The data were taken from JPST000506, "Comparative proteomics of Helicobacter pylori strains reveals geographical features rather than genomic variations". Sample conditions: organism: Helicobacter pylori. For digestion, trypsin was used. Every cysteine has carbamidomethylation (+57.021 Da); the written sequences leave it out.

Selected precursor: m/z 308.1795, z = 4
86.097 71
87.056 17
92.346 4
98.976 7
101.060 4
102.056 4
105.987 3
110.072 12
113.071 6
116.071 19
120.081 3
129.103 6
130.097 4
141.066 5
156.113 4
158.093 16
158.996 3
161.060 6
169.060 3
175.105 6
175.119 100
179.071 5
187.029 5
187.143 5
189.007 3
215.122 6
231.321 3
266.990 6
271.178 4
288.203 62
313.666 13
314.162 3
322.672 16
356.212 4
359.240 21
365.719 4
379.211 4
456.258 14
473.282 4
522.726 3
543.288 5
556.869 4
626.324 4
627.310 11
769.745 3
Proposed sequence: KREETLNALR (confidence 99%)
Formula: C51H92N18O17
Monoisotopic mass: 1228.6888 Da
Error: +0.1 ppm
Explained intensity: 71%
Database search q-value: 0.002
Order not shown by the fragments: K1-E4
Peak assignments:
86.097 71 L/I immonium
87.056 17 N immonium
92.346 4 ?
98.976 7 ?
101.060 4 ?
102.056 4 E immonium
105.987 3 ?
110.072 12 ?
113.071 6 ?
116.071 19 ?
120.081 3 ?
129.103 6 ?
130.097 4 ?
141.066 5 ?
156.113 4 ?
158.093 16 y1-NH3
158.996 3 ?
161.060 6 ?
169.060 3 ?
175.105 6 ?
175.119 100 y1
179.071 5 ?
187.029 5 ?
187.143 5 ?
189.007 3 ?
215.122 6 ?
231.321 3 ?
266.990 6 ?
271.178 4 y2-NH3
288.203 62 y2
313.666 13 b5-H2O 2+
314.162 3 ?
322.672 16 b5 2+
356.212 4 ?
359.240 21 y3
365.719 4 ?
379.211 4 b6 2+
456.258 14 y4-NH3
473.282 4 y4
522.726 3 ?
543.288 5 b4
556.869 4 ?
626.324 4 b5-H2O
627.310 11 b5-NH3
769.745 3 ?